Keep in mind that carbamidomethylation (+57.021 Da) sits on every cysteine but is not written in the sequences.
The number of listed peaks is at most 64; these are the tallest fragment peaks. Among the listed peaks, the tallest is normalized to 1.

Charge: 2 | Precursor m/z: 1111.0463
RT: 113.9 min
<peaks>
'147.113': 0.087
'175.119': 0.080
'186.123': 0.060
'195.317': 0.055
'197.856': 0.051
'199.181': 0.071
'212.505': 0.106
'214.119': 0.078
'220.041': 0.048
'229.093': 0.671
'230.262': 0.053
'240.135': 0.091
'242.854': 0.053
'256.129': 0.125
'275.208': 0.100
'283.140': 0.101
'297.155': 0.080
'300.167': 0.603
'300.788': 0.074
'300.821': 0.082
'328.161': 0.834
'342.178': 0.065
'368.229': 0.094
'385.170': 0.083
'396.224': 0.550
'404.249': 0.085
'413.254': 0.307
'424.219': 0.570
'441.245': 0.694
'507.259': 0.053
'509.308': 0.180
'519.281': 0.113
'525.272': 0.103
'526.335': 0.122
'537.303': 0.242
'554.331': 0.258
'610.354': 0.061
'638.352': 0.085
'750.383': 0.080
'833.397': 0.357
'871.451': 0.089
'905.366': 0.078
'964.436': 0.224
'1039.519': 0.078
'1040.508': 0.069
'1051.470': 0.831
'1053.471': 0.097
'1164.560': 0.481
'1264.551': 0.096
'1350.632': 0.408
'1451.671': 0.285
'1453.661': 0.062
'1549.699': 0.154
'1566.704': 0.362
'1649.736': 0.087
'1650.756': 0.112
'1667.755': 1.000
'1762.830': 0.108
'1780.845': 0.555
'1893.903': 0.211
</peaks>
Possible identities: {"GGNVLITDTWISMGQEDEKK": "near certain, 99%"}
PTMs: none; Chemical formula: C95H153N25O34S; Error: +2.2 ppm; Intensity explained: 77%; Bonds covered: 15 of 19; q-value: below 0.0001; Neutral mass: 2220.078 Da
Explained peaks:
<peaks>
'147.113': 0.087 <y1>
'175.119': 0.080 <?>
'186.123': 0.060 <int. NV-CO>
'195.317': 0.055 <?>
'197.856': 0.051 <?>
'199.181': 0.071 <?>
'212.505': 0.106 <?>
'214.119': 0.078 <int. NV>
'220.041': 0.048 <?>
'229.093': 0.671 <b3>
'230.262': 0.053 <?>
'240.135': 0.091 <?>
'242.854': 0.053 <?>
'256.129': 0.125 <?>
'275.208': 0.100 <y2>
'283.140': 0.101 <?>
'297.155': 0.080 <?>
'300.167': 0.603 <a4>
'300.788': 0.074 <?>
'300.821': 0.082 <?>
'328.161': 0.834 <b4>
'342.178': 0.065 <?>
'368.229': 0.094 <?>
'385.170': 0.083 <?>
'396.224': 0.550 <?>
'404.249': 0.085 <y3>
'413.254': 0.307 <?>
'424.219': 0.570 <b5-NH3>
'441.245': 0.694 <b5>
'507.259': 0.053 <?>
'509.308': 0.180 <?>
'519.281': 0.113 <y4>
'525.272': 0.103 <?>
'526.335': 0.122 <a6>
'537.303': 0.242 <b6-NH3>
'554.331': 0.258 <b6>
'610.354': 0.061 <?>
'638.352': 0.085 <b7-NH3>
'750.383': 0.080 <?>
'833.397': 0.357 <y7>
'871.451': 0.089 <b9>
'905.366': 0.078 <?>
'964.436': 0.224 <y8>
'1039.519': 0.078 <b10-H2O>
'1040.508': 0.069 <b10-NH3>
'1051.470': 0.831 <y9>
'1053.471': 0.097 <?>
'1164.560': 0.481 <y10>
'1264.551': 0.096 <?>
'1350.632': 0.408 <y11>
'1451.671': 0.285 <y12>
'1453.661': 0.062 <?>
'1549.699': 0.154 <y13-NH3>
'1566.704': 0.362 <y13>
'1649.736': 0.087 <y14-H2O>
'1650.756': 0.112 <y14-NH3>
'1667.755': 1.000 <y14>
'1762.830': 0.108 <y15-H2O>
'1780.845': 0.555 <y15>
'1893.903': 0.211 <y16>
</peaks>

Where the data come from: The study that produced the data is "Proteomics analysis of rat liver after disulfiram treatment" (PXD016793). This one is from Rattus norvegicus. Experimental condition: strain: Sprague-Dawley; material: liver; treatment: disulfiram; dose: 100 mg/kg body weight; medium: standard diet; time: 12 weeks. Enzymatic digestion was performed using trypsin. Mass spectrometer Q Exactive, fragmentation HCD.